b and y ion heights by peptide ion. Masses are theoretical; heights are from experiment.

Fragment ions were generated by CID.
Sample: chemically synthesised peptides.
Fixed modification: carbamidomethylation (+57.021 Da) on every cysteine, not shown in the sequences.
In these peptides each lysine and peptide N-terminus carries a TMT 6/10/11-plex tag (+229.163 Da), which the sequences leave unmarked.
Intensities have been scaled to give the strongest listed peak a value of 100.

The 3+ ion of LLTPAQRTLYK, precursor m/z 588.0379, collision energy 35
343.254 28% <b1>
376.276 35% <y1>
377.239 4% <y4(2+)>
455.290 6% <y5(2+)>
456.338 25% <b2>
505.321 24% <b7(2+)>
519.319 4% <y6(2+)>
539.339 75% <y2>
554.837 4% <y7(2+)>
555.845 9% <b8(2+)>
557.386 56% <b3>
603.364 43% <y8(2+)>
612.387 9% <b9(2+)>
652.423 26% <y3>
653.888 34% <y9(2+)>
654.439 24% <b4>
693.919 18% <b10(2+)>
710.430 100% <y10(2+)>
725.476 19% <b5>
753.471 51% <y4>
853.534 13% <b6>
1205.720 6% <y8>

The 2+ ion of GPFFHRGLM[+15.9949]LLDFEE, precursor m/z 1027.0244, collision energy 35
531.313 4% <b3>
571.327 4% <b8(2+)>
644.845 8% <b9(2+)>
678.381 10% <b4>
701.387 10% <b10(2+)>
757.929 14% <b11(2+)>
765.367 4% <y6>
815.440 100% <b5>
835.406 2% <y13(2+)>
888.977 20% <b13(2+)>
912.402 18% <y7>
953.498 57% <b14(2+)>
971.541 12% <b6>
1141.647 6% <b8>
1238.609 6% <y10>
1288.682 2% <b9>
1375.667 6% <y11>
1766.857 2% <y14>

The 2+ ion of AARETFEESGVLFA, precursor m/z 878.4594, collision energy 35
517.777 3% <b7(2+)>
528.346 1% <b3>
582.298 8% <b8(2+)>
625.814 2% <b9(2+)>
654.325 26% <b10(2+)>
657.388 2% <b4>
703.859 69% <b11(2+)>
722.372 1% <y7>
728.359 2% <y13(2+)>
758.436 1% <b5>
760.401 100% <b12(2+)>
833.936 68% <b13(2+)>
851.415 2% <y8>
905.504 1% <b6>
1034.547 3% <b7>
1163.589 4% <b8>
1250.621 1% <b9>
1307.643 2% <b10>
1406.711 7% <b11>
1519.795 3% <b12>

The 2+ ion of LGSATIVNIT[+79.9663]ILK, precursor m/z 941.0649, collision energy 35
343.254 7% <b1>
376.276 100% <y1>
400.276 4% <b2>
487.308 5% <b3>
489.360 38% <y2>
505.796 2% <y6(2+)>
555.330 4% <y7(2+)>
558.345 13% <b4>
602.444 40% <y3>
611.872 3% <y8(2+)>
659.393 13% <b5>
662.396 2% <y9(2+)>
697.915 4% <y10(2+)>
741.431 3% <y11(2+)>
769.941 7% <y12(2+)>
772.477 26% <b6>
783.458 10% <y4>
871.545 31% <b7>
896.542 28% <y5>
985.588 9% <b8>
1010.585 10% <y6>
1098.672 21% <b9>
1109.653 10% <y7>
1222.737 6% <y8>
1279.686 2% <b10>
1323.785 5% <y9>
1392.770 2% <b11>
1394.822 3% <y10>
1481.854 1% <y11>
1505.854 12% <b12>
1538.876 4% <y12>